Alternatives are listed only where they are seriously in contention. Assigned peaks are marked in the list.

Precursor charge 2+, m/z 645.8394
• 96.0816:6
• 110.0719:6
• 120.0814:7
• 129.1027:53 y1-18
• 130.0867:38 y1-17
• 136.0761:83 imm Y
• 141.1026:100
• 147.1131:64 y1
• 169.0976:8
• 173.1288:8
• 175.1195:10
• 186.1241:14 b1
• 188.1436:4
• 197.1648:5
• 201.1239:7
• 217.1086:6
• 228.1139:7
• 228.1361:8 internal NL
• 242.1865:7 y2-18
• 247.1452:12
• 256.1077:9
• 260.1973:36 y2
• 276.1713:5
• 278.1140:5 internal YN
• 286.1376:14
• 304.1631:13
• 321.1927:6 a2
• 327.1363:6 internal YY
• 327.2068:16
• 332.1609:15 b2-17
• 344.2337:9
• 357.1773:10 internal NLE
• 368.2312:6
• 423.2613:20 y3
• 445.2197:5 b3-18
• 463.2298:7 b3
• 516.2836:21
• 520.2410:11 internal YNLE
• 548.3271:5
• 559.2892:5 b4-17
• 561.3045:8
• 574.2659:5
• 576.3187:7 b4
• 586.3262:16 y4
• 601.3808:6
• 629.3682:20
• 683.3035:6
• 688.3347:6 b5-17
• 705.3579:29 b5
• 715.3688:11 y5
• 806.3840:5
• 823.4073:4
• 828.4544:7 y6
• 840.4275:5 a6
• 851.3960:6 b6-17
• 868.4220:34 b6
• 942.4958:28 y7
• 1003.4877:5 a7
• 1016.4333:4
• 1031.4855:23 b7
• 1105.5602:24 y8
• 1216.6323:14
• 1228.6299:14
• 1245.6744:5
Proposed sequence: (cam)-KYNLEYYLK
Certainty: tentative, 50%
Alternative assignments: K(cam)YNLEYYLK (doubtful, 35%)
Organism: Sordaria macrospora; Measured neutral mass: 1289.664 Da

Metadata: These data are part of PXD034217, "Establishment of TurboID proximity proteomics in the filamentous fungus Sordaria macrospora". Organism of origin: Sordaria macrospora. Recorded for this sample: material: mycelium; medium: Sordaria Westergaard's medium with 50 nM biotin and 40 mg/L arginine; time: 4 days growth; treatment: biotin boost 10 µM, 30 min; extract: biotin affinity purification (Strep-Tactin). Digestion of the proteins employed trypsin. Instrument for these spectra: Q Exactive HF. Note that fragments of known charge are reported as if singly charged.